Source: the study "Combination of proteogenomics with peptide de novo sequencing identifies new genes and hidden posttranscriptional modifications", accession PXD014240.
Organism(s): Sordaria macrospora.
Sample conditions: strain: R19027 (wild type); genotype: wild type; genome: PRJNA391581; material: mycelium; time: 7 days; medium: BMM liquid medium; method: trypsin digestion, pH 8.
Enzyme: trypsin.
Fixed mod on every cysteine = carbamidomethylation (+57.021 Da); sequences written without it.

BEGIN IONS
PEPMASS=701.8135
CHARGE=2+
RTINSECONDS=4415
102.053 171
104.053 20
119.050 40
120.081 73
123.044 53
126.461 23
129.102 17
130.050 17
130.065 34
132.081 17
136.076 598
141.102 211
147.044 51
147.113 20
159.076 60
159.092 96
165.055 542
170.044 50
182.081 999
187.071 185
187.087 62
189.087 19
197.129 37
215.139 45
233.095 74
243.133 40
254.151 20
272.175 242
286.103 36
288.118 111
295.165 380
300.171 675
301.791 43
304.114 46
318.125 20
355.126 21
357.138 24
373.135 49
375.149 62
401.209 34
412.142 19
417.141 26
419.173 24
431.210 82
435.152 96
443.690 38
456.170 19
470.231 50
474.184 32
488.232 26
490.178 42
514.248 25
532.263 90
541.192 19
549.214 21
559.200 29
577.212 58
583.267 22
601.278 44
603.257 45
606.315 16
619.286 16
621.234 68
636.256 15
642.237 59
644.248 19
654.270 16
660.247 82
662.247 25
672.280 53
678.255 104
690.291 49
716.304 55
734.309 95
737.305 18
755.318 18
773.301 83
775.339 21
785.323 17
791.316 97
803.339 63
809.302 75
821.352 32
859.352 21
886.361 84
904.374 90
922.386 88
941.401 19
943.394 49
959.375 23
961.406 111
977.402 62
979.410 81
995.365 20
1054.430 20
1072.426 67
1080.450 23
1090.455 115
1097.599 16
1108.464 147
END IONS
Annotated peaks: 182.081 = y1+ +Y; 295.165 = y2+ +I; 300.171 = b2+ +LW; 431.210 = b3+ +M; 532.263 = b4+ +T; 619.286 = b5+ +S; 734.309 = b6+ +D; 821.352 = b7+ +S; 922.386 = b8+ +T; 979.410 = b9+ +G; 1108.464 = b10+ +E; 514.248 = b4-H2O+; 601.278 = b5-H2O+; 716.304 = b6-H2O+; 803.339 = b7-H2O+; 904.374 = b8-H2O+; 961.406 = b9-H2O+; 1090.455 = b10-H2O+; 272.175 = a2+; 159.076 = internal TG; 187.071 = internal GE; 189.087 = internal TS; 215.139 = internal EI-CO; 233.095 = internal MT; 243.133 = internal EI; 286.103 = internal TSD-H2O; 288.118 = internal TGE; 304.114 = internal TSD; 318.125 = internal WM; 375.149 = internal STGE; 419.173 = internal WMT; 435.152 = internal MTSD; 104.053 = immonium M; 136.076 = immonium Y; 159.092 = immonium W
Suggested sequence: LWMTSDSTGEIY
Probability correct: 0.99
Formula: C62H91N13O22S | Share of listed intensity explained: 60% | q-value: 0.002 | From protein: Pyrroloquinoline quinone-dependent pyranose dehydrogenase beta-propeller domain-containing protein (SMACR_09305, A0A8S8ZWW0) | Protein positions: 421-432 | Measured neutral mass: 1401.612 Da | Termini: one end was not made by the enzyme | Residues whose order the peaks leave open: L1-W2